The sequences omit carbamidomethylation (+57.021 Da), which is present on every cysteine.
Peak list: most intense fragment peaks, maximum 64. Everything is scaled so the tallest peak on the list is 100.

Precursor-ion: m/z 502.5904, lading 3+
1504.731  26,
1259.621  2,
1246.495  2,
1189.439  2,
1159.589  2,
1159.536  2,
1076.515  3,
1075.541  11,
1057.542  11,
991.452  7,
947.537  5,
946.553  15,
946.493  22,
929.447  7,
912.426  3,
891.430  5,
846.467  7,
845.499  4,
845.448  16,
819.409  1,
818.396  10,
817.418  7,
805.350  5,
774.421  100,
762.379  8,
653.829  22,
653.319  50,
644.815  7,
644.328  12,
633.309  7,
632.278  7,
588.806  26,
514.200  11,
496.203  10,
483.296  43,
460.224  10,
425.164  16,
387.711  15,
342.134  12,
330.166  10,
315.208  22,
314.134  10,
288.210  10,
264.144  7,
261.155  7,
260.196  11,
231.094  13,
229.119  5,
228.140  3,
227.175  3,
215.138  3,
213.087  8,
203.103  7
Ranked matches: {"TVETETAPGHPAPAK": 0.99}
Modifications: none
Calculated mass: 1504.7522 Da
Matched intensity: 56%
Bonds covered: 9 of 14
Protein's organism: Oncorhynchus mykiss
Order taken from the database: T1-V2, P8-H10, P11-A12, A14-K15
Assigned peaks:
774.421  y8
653.319  y13++
483.296  y5
588.806  y12++
315.208  y3
946.493  y10
845.448  y9
387.711  y8++
644.328  y13-H2O++
1075.541  y11
1057.542  y11-H2O
460.224  int. PGHPA
330.166  b3
644.815  b13++
229.119  int. VE
1159.589  y12-NH3

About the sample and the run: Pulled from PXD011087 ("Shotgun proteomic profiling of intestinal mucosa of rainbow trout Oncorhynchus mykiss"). Species sampled: Oncorhynchus mykiss. Conditions of this sample: material: posterior intestinal mucosa; treatment: mock exposure (sterile tryptic soya broth); time: 3 days post exposure; extract: FASP tryptic digest. Digestion of the proteins employed trypsin. The spectra were recorded on TripleTOF 5600.